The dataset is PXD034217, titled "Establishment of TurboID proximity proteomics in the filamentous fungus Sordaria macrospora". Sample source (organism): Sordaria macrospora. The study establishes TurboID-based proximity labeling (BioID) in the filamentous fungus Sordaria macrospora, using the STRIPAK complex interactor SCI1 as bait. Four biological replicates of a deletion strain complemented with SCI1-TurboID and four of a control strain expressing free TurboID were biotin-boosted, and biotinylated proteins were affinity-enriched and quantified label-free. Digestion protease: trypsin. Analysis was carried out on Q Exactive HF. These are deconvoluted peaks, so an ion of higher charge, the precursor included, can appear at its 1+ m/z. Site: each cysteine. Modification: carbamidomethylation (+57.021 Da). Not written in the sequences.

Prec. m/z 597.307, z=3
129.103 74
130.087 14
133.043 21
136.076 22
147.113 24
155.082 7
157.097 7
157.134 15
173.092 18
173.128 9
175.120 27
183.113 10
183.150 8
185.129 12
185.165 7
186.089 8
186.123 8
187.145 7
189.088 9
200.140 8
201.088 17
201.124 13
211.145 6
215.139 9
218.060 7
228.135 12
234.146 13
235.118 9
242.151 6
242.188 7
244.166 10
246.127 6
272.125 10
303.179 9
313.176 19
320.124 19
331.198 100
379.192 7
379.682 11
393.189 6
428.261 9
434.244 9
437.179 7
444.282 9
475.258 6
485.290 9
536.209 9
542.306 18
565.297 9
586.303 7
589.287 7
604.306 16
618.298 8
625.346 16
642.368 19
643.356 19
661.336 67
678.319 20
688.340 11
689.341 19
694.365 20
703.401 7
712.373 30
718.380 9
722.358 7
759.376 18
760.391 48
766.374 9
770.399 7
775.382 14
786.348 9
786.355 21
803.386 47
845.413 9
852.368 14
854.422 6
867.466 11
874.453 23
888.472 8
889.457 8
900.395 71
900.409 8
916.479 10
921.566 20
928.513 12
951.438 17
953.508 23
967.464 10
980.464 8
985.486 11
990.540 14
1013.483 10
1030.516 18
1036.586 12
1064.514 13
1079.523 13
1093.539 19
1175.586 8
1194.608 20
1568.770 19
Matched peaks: y1 +K at 147.113, y2 +S at 234.146, y3 +P at 331.198, y4 +I at 444.282, y5 +C at 604.306, y6 +G at 661.336, y7 +V at 760.391, y8 +N at 874.453, b4 at 428.261, b5 +G at 485.290, b6 +G at 542.306, b7 +T at 643.356, b8 +C at 803.386, b9 +L at 916.479, b10 +N at 1030.516, b11 2+ +V at 565.297, y1-H2O at 129.103, y1-NH3 at 130.087, y3-H2O 2+ at 157.097, y5-H2O at 586.303, b7-H2O at 625.346, b7-H2O 2+ at 313.176, b8-NH3 at 786.355, b8-H2O 2+ at 393.189, b10-NH3 at 1013.483, a9 at 888.472, int(LGG) at 228.135, imm. C(cam) at 133.043
Putative peptide: RGTLGGTCLNVGCIPSK (prob. 99%)
Modifications: only the fixed ones | Chemical formula: C73H128N24O24S2 | Calculated monoisotopic mass: 1788.8975 Da | Bond coverage: 13 of 16 | Protein: Dihydrolipoyl dehydrogenase (SMACR_08297, A0A8S8ZJB7) | Order not fixed by the main ion series: R1-L4